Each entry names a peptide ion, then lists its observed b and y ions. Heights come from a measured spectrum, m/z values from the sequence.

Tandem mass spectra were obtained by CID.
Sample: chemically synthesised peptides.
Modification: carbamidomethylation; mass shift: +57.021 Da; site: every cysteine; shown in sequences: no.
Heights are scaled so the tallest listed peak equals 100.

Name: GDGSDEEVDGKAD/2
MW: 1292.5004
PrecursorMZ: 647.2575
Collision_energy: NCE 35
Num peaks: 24
205.082 10 y2
230.077 4 b3
317.109 5 b4
333.177 6 y3
390.198 48 y4
432.136 5 b5
489.207 5 y9++
505.225 81 y5
532.723 15 y10++
545.220 14 b11++
561.179 16 b6
580.739 100 b12++
604.294 53 y6
618.747 17 y12++
690.221 14 b7
733.336 27 y7
789.290 54 b8
862.379 36 y8
904.317 33 b9
961.338 4 b10
977.406 21 y9
1064.438 3 y10
1089.433 55 b11
1121.459 7 y11

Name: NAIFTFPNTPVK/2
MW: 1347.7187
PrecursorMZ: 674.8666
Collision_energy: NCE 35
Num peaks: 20
299.171 54 b3
343.234 32 y3
401.727 2 y7++
444.282 6 y4
446.240 16 b4
452.250 2 y8++
525.785 5 y9++
547.287 21 b5
558.325 7 y5
582.327 36 y10++
617.845 8 y11++
655.377 74 y6
694.356 16 b6
802.446 43 y7
903.493 46 y8
905.452 2 b8
1006.499 22 b9
1050.562 100 y9
1163.646 8 y10
1202.620 10 b11

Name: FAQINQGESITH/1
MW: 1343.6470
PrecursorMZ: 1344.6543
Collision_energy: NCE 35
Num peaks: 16
457.241 19 y4
460.255 7 b4
574.298 20 b5
586.283 14 y5
643.305 92 y6
702.357 15 b6
759.378 15 b7
771.363 21 y7
885.406 100 y8
888.421 40 b8
975.453 25 b9
998.490 45 y9
1088.537 46 b10
1126.549 20 y10
1189.585 56 b11
1197.586 11 y11

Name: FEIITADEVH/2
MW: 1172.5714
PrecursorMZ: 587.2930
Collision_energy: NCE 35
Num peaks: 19
255.145 2 y2
277.118 57 b2
384.188 4 y3
390.202 45 b3
392.695 2 y7++
449.237 10 y8++
499.215 21 y4
503.286 31 b4
513.759 5 y9++
570.252 43 y5
604.334 9 b5
671.299 100 y6
675.371 9 b6
784.384 70 y7
790.398 4 b7
897.468 70 y8
919.441 2 b8
1018.509 5 b9
1026.510 2 y9

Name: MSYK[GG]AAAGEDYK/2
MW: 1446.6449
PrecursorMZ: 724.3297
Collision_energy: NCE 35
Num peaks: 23
310.176 34 y2
382.143 3 b3
425.203 14 y3
533.762 13 y9++
554.246 6 y4
611.267 68 y5
615.293 93 y10++
624.281 34 b4
651.277 1 b11++
658.810 33 y11++
682.304 53 y6
695.318 44 b5
753.341 63 y7
766.355 27 b6
824.378 100 y8
837.392 40 b7
894.414 5 b8
1023.456 12 b9
1066.516 22 y9
1138.483 35 b10
1229.580 4 y10
1301.547 9 b11
1316.612 3 y11

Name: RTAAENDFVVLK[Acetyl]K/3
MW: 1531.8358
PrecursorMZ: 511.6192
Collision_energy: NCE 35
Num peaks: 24
147.113 1 y1
265.140 6 b5++
314.723 11 y5++
317.218 12 y2
322.162 1 b6++
329.193 1 b3
379.675 13 b7++
388.257 16 y6++
400.230 3 b4
430.302 44 y3
445.771 4 y7++
453.209 56 b8++
502.792 90 y8++
529.273 100 b5
552.278 40 b10++
608.820 14 b11++
628.439 63 y5
643.316 3 b6
693.872 22 b12++
758.343 23 b7
775.508 9 y6
890.535 2 y7
905.411 19 b8
1004.578 7 y8

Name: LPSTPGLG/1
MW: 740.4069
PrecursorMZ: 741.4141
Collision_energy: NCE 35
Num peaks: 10
211.144 1 b2
246.145 1 y3
343.198 100 y4
399.224 31 b4
444.245 16 y5
496.277 3 b5
531.277 2 y6
553.298 9 b6
628.330 20 y7
666.382 32 b7